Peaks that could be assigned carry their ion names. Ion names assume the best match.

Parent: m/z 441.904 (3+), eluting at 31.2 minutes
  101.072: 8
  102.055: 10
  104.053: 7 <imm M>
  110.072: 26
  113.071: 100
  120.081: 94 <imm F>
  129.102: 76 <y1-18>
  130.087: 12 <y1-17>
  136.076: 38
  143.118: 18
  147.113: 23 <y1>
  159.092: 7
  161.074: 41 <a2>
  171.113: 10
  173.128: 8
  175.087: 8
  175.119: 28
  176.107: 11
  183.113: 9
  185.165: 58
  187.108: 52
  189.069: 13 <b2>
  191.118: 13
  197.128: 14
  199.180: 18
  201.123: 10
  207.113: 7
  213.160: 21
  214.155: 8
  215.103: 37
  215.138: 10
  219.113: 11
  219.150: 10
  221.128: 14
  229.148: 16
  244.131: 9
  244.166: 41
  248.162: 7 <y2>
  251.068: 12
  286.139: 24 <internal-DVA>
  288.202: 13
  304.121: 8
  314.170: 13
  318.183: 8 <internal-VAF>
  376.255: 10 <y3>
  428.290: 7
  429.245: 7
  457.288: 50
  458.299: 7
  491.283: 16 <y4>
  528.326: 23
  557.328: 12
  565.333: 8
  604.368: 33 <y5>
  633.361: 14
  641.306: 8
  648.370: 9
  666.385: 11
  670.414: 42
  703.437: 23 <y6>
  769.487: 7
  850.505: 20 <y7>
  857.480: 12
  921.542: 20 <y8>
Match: GMDVAFVIDKTK
Estimated confidence: almost certain, 99%
Modifications: none | Monoisotopic mass: 1322.6904 Da | Measured neutral mass: 1322.690 Da | Order not shown by the fragments: G1-M2, D3-V4

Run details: Taxon: Pocillopora acuta. Conditions of this sample: material: whole larvae (pool of 10); time: planula larva. Cleaved with trypsin. Mass spectrometer: Q Exactive HF. Fragmentation method: HCD.